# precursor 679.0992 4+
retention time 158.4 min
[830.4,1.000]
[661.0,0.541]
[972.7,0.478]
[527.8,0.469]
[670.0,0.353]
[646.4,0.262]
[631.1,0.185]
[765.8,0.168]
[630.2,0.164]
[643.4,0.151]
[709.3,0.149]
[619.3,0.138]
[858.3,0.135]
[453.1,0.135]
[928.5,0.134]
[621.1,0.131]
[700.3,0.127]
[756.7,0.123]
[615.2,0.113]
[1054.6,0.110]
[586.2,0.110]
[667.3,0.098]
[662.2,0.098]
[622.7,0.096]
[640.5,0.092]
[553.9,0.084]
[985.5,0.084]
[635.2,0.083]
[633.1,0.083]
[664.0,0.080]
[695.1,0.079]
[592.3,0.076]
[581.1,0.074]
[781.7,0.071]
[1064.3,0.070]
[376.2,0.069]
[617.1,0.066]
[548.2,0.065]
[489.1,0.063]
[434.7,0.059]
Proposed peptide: [TMT6plex]-SSS[Phospho]APNVHINTIEPVNIDDLIR
Conf.: unlikely, 35%
Other possibilities: [TMT6plex]-SS[Phospho]SAPNVHINTIEPVNIDDLIR [unlikely, 30%]; [TMT6plex]-S[Phospho]SSAPNVHINTIEPVNIDDLIR [unlikely, 15%]; [TMT6plex]-SSSAPNVHINT[Phospho]IEPVNIDDLIR [unlikely, 10%]
Protein match: Serine/threonine-protein kinase B-raf (Braf, P28028); Organism: Mus musculus
Labelled peaks (top candidate): 376.2: a2; 527.8: y9++; 592.3: y10++; 621.1: y16+++; 631.1: y5; 700.3: b11-H2O++; 709.3: b11++; 756.7: y13++ or b12-H2O++; 765.8: b12++; 781.7: b13-H3PO4++; 830.4: b13++; 858.3: y7; 928.5: b15++; 985.5: b16++; 1054.6: y9

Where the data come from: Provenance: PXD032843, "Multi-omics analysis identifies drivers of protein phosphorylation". Species of origin: Mus musculus. Sample details: strain: Collaborative Cross strains (mixed in multiplex); material: liver; treatment: fasted 6 hours; extract: Fe-NTA phosphopeptide enrichment; multiplexed samples: male and female mice of 58 Collaborative Cross strains plus pooled reference. Protease for the digest: trypsin. Note that fragmentation was by CID. MS2 resolution: low (0.5 m/z tolerance).